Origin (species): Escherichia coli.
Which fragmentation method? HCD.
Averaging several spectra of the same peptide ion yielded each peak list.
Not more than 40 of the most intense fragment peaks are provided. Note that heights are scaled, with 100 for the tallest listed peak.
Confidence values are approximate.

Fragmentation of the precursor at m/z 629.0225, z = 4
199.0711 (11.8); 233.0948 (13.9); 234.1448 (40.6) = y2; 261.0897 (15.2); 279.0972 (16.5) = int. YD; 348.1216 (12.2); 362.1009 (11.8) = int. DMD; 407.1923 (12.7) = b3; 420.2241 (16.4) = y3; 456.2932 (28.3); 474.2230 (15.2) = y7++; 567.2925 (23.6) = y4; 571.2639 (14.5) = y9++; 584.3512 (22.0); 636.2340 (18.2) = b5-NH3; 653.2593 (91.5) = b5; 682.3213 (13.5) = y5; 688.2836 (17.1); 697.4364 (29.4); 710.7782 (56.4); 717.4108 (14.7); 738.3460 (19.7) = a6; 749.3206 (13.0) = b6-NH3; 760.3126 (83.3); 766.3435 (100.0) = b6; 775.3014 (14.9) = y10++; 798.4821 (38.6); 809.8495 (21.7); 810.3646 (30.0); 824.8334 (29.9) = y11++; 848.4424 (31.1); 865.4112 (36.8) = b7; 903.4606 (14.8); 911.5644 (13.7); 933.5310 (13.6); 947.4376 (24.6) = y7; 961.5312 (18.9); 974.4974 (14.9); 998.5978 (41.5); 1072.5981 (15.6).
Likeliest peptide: KYDMDLVVC[+305.0682]GHHQDFWSK [secure, 99%]
Molecular formula: C109H157N29O34S3; Bond coverage: 11 of 17; Organism: Escherichia coli